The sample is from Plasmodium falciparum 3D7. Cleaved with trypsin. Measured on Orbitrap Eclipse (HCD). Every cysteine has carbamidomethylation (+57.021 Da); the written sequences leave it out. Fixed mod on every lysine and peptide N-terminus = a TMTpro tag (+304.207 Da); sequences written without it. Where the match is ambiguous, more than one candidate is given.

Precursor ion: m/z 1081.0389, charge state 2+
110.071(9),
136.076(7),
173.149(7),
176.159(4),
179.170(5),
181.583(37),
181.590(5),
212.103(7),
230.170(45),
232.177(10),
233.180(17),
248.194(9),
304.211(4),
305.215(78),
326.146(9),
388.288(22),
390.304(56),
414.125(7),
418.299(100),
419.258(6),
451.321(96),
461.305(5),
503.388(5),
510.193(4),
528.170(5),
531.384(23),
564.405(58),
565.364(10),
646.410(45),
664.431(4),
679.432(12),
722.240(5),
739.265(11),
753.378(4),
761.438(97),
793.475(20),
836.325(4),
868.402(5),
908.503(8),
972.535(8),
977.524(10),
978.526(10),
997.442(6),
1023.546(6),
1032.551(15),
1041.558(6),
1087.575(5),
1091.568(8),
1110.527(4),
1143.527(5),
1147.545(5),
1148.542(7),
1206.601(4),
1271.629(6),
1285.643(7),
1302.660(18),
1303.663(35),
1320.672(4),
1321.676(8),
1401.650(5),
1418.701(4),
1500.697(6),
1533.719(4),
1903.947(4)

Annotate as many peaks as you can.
[(451.321, "y1+"), (564.405, "y2+"), (679.432, "y3+"), (793.475, "y4+"), (908.503, "y5+"), (418.299, "b1+"), (531.384, "b2+"), (646.410, "b3+"), (761.438, "b4+"), (972.535, "b6+"), (977.524, "y6-H3PO4+"), (1091.568, "y7-H3PO4+"), (1302.660, "y9-H3PO4+"), (390.304, "a1+"), (503.388, "a2+"), (212.103, "internal PN"), (326.146, "internal PNN"), (305.215, "tag ion"), (978.526, "y6-H3PO4+ isotope")]

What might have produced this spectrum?
* IIDDPNNS(+79.97)DNDIK 99%

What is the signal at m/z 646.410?
m/z 646.410 is b3+: the first 3 residues (IID), charge 1+.

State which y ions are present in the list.
y1, y2, y3, y4 and y5.

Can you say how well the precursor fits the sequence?
The computed m/z is 1081.0371; the error is therefore +1.6 ppm.